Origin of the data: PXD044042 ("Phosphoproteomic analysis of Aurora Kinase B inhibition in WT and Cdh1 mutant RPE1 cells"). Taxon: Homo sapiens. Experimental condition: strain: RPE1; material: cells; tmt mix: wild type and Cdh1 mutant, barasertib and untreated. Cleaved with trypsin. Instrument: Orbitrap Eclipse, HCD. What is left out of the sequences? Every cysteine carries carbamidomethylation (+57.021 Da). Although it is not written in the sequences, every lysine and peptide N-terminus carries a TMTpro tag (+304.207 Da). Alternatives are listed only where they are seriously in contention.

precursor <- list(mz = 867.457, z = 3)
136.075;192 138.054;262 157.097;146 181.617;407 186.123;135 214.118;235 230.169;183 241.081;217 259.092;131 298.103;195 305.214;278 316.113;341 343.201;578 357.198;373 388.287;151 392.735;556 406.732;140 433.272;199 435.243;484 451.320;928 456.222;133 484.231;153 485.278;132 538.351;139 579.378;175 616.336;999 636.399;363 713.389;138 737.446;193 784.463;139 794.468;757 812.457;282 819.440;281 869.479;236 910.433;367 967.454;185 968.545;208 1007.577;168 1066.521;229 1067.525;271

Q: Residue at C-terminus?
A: The residue is lysine (K).

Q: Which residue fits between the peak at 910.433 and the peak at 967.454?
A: The interval measures 57.021 and matches glycine (G), residue mass 57.021.

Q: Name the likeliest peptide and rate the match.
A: GAGGS[Phospho]PVGVEEGLVNVGTGQK
Match confidence: 99%

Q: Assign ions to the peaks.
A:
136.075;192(none) 138.054;262(none) 157.097;146(VG internal) 181.617;407(none) 186.123;135(VN-CO internal) 214.118;235(VN internal) 230.169;183(none) 241.081;217(EE-H2O internal) 259.092;131(EE internal) 298.103;195(EEG-H2O internal) 305.214;278(intact tag) 316.113;341(EEG internal) 343.201;578(none) 357.198;373(none) 388.287;151(none) 392.735;556(none) 406.732;140(none) 433.272;199(b_2) 435.243;484(none) 451.320;928(y_1) 456.222;133(none) 484.231;153(none) 485.278;132(none) 538.351;139(none) 579.378;175(y_2) 616.336;999(b_5-H3PO4) 636.399;363(y_3) 713.389;138(b_6-H3PO4) 737.446;193(y_4) 784.463;139(none) 794.468;757(y_5) 812.457;282(b_7-H3PO4) 819.440;281(none) 869.479;236(b_8-H3PO4) 910.433;367(b_7) 967.454;185(b_8) 968.545;208(b_9-H3PO4) 1007.577;168(y_7) 1066.521;229(b_9) 1067.525;271(b_9 iso1)

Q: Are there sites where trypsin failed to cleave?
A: Missed cleavages: none.

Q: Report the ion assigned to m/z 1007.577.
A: The ion y_7 gives the peak at m/z 1007.577; it corresponds to the last 7 residues (NVGTGQK), charge 1+.